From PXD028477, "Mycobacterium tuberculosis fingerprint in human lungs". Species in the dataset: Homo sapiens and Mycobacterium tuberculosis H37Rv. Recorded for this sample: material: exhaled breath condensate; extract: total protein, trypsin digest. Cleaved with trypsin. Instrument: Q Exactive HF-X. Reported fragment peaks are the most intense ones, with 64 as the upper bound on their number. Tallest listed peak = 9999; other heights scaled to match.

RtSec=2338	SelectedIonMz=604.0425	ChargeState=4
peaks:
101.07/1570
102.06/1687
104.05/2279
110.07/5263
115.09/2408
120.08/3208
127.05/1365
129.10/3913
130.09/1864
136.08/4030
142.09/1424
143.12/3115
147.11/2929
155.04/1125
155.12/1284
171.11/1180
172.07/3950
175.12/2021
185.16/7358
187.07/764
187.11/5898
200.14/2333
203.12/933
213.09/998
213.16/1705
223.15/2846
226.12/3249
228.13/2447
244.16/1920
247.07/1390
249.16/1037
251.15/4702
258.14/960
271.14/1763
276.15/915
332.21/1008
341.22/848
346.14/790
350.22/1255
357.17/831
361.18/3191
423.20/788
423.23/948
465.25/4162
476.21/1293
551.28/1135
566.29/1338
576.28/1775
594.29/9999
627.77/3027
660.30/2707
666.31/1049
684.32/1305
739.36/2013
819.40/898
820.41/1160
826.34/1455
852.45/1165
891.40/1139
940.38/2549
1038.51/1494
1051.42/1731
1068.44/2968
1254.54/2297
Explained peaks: 147.11 (y1), 276.15 (y2), 423.23 (y3), 551.28 (y4), 666.31 (y5), 826.34 (y6), 940.38 (y7), 1068.44 (y8), 1254.54 (y9), 627.77 (y9^2+), 684.32 (y10^2+), 251.15 (b2), 350.22 (b3), 465.25 (b4), 594.29 (b5), 819.40 (b7), 129.10 (y1-H2O), 130.09 (y1-NH3), 258.14 (y2-H2O), 1051.42 (y8-NH3), 332.21 (b3-H2O), 576.28 (b5-H2O), 223.15 (a2), 566.29 (a5), 185.16 (internal LV-CO), 200.14 (internal NL-CO), 213.16 (internal LV), 226.12 (internal PQ), 228.13 (internal NL), 341.22 (internal NLI), 101.07 (Imm-Q), 102.06 (Imm-E), 110.07 (Imm-H), 120.08 (Imm-F)
Peptide call: HLVDEPQNLIK(+58.01)QNC(+57.02)DQFEK
Estimated probability: 75%
Alternative assignments: none in contention